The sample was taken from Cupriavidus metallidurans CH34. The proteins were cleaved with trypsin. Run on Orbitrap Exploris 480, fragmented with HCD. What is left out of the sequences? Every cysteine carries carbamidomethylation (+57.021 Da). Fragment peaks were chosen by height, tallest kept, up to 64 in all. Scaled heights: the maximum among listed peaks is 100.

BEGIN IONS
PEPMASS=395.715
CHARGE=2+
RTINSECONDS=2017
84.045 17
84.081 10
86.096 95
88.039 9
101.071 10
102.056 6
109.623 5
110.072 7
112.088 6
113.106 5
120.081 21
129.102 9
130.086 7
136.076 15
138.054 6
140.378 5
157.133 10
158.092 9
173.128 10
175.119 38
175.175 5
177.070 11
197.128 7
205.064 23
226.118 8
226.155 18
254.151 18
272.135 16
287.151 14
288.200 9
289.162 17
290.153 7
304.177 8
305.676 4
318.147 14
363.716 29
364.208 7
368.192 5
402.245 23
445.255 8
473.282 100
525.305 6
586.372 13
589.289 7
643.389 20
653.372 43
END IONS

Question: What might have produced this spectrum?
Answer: M(ox)GIALNR
Conf.: 0.99
Competing matches: nothing close

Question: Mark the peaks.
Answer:
473.28: y4
86.10: imm. L/I
175.12: y1
363.72: prec-CH4SO 2+
205.06: b2
402.25: y3
643.39: y6
254.15: b3-CH4SO
289.16: y2
272.14: y2-NH3
318.15: b3
586.37: y5
177.07: a2
158.09: y1-NH3
290.15: a3
112.09: imm. R-NH3

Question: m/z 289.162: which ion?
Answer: The peak at m/z 289.162 is the ion y2, which here means the last 2 residues (NR), charge 1+.

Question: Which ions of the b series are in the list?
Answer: b2 and b3.

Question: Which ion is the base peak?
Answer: The peak at m/z 473.282 is the ion y4, which here means the last 4 residues (ALNR), charge 1+.

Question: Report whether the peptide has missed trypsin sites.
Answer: None present.